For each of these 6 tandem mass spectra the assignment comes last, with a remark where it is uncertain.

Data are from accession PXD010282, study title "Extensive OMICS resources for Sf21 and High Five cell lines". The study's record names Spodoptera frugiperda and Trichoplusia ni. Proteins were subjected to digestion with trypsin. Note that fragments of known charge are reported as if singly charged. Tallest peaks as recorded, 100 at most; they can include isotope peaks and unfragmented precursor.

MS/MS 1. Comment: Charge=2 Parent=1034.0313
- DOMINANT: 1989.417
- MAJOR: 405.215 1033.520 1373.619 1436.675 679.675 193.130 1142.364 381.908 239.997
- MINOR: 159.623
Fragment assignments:
* 405.215 = b3
* 1436.675 = y15
Best hit: YLQIIPLGGASAM(+15.99)FPSSGNK - 60%

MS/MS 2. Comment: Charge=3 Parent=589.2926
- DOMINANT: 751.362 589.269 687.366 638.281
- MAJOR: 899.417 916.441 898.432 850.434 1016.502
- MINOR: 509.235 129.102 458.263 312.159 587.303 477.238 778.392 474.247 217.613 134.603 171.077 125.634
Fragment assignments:
* 129.102 = y1-18
* 458.263 = b4
* 509.235 = y4
* 587.303 = b5
* 638.281 = y5
* 687.366 = y6-64
* 751.362 = y6
* 850.434 = y7
* 898.432 = b8-18
* 899.417 = b8-17
* 916.441 = b8
Best hit: KDTIENQSVLEQSM(+15.99)K - 90%
Mods: oxidation on M14
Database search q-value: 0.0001
Protein match: ubiquitinyl hydrolase 1 (LOC113492721, A0A7E5VD15)
Residues whose order the peaks leave open: K1-I4, N6-S8, Q12-K15

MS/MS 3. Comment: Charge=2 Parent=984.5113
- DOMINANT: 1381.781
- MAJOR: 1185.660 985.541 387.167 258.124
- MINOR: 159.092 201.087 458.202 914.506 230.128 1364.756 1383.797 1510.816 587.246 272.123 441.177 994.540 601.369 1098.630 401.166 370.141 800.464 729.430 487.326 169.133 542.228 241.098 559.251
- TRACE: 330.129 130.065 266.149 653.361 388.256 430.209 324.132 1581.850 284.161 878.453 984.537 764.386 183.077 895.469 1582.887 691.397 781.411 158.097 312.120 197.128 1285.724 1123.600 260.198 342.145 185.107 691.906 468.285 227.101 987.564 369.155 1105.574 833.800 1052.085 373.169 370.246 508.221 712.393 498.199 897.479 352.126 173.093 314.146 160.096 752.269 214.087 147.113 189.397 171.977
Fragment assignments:
* 147.113 = y1
* 159.092 = Imm-W
* 160.096 = Imm-W 13C
* 169.133 = internal-PV-28
* 173.093 = internal-AE-28
* 183.077 = internal-AE-18
* 197.128 = internal-PV
* 201.087 = internal-AE
* 227.101 = internal-EP
* 230.128 = a2
* 258.124 = b2
* 260.198 = y2
* 266.149 = internal-PVS-18
* 272.123 = internal-AEA
* 284.161 = internal-PVS
* 312.120 = internal-EAE-18
* 314.146 = internal-NAQ
* 330.129 = internal-EAE
* 369.155 = b3-18
* 370.246 = y3-18
* 387.167 = b3
* 388.256 = y3
* 401.166 = internal-AEAE
* 430.209 = a4
* 458.202 = b4
* 468.285 = internal-PVSIA
* 487.326 = y4
* 559.251 = a5
* 587.246 = b5
* 601.369 = y5
* 691.397 = y13(2+)
* 712.393 = y6-17
* 729.430 = y6
* 800.464 = y7
* 897.479 = y8-17
* 914.506 = y8
* 1098.630 = y10
* 1185.660 = y11
* 1364.756 = y13-17
* 1381.781 = y13
* 1510.816 = y14
* 1581.850 = y15
Best hit: WAEAEPVSIANAQNVQLK - 99%
Mods: none
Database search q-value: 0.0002
Protein match: Mitotic spindle assembly checkpoint protein MAD2A (LOC113502292, A0A7E5WFY1)
Residues whose order the peaks leave open: W1-A2, P6-V7, I9-A10

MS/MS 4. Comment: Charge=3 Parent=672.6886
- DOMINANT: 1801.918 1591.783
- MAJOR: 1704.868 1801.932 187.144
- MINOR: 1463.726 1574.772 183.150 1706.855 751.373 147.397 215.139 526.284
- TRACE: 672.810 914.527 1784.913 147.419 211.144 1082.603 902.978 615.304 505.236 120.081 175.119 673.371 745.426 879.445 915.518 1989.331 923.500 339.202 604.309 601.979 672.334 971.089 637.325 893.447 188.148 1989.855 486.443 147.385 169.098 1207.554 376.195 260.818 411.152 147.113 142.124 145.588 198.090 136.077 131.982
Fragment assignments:
* 120.081 = Imm-F
* 175.119 = y1
* 183.150 = internal-LP-28
* 187.144 = a2
* 188.148 = a2 13C
* 211.144 = internal-LP
* 215.139 = b2
* 339.202 = internal-PLQ
* 376.195 = y3
* 505.236 = y4
* 604.309 = y5
* 751.373 = y6
* 1463.726 = y12
* 1591.783 = y13
* 1704.868 = y14
* 1801.918 = y15
Best hit: TLPLQTRPTEQFVENSR - 99%
Mods: none
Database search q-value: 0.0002
Protein match: Uncharacterized protein LOC113504913 (LOC113504913, A0A7E5WSE6)
Residues whose order the peaks leave open: T1-L2, T6-Q11, N15-S16

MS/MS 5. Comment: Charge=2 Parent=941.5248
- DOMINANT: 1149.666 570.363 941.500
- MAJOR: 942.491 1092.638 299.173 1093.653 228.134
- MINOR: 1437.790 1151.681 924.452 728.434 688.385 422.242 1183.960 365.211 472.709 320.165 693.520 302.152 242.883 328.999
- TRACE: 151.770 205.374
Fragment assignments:
* 228.134 = b2
* 299.173 = b3
* 570.363 = y5
* 728.434 = y7
* 1092.638 = y11
* 1149.666 = y12
Best hit: VQAFTSVGPGPISAPVQVK - 90%
Mods: none
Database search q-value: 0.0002
Protein match: Hemolin (LOC113497499, A0A7E5VX10)
Residues whose order the peaks leave open: V1-Q2, F4-V7, P9-I12, S13-A14, P15-K19

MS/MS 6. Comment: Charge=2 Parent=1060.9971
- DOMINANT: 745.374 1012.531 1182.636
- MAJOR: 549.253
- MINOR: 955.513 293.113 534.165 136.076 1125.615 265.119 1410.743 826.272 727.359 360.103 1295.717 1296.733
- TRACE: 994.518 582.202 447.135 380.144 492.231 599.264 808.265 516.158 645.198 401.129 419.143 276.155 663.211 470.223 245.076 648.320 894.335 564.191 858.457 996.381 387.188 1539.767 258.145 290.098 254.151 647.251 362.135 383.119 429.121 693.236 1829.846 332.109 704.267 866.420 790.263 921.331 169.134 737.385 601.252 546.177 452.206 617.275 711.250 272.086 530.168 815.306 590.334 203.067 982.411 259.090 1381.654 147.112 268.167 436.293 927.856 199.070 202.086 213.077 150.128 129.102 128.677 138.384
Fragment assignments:
* 129.102 = y1-18
* 136.076 = Imm-Y
* 147.112 = y1
* 203.067 = internal-SD
* 245.076 = internal-DE
* 254.151 = internal-PVG
* 258.145 = y2-18
* 259.090 = internal-EE
* 265.119 = a2
* 268.167 = internal-IGP
* 272.086 = internal-SSD-18
* 276.155 = y2
* 290.098 = internal-SSD
* 293.113 = b2
* 332.109 = internal-SDE
* 360.103 = internal-DED
* 362.135 = b3-18
* 380.144 = b3
* 387.188 = y3-18
* 419.143 = internal-ESSD
* 447.135 = internal-SDED
* 470.223 = internal-PVGSE
* 492.231 = y4
* 549.253 = y5
* 564.191 = b5-18
* 582.202 = b5
* 599.264 = internal-PVGSEE
* 648.320 = y6
* 693.236 = b6-18
* 711.250 = b6
* 727.359 = y7-18
* 745.374 = y7
* 808.265 = b7-18
* 826.272 = b7
* 858.457 = y8
* 955.513 = y9
* 994.518 = y10-18
* 996.381 = b9
* 1012.531 = y10
* 1125.615 = y11
* 1182.636 = y12
* 1295.717 = y13
* 1410.743 = y14
Best hit: YESSDEDIGIGPLPVGSEEK - 99%
Mods: none
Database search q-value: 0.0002
Protein match: RNA-binding protein 25 (LOC113492755, A0A7E5VD80)
Residues whose order the peaks leave open: Y1-E2, S4-D5, S17-E18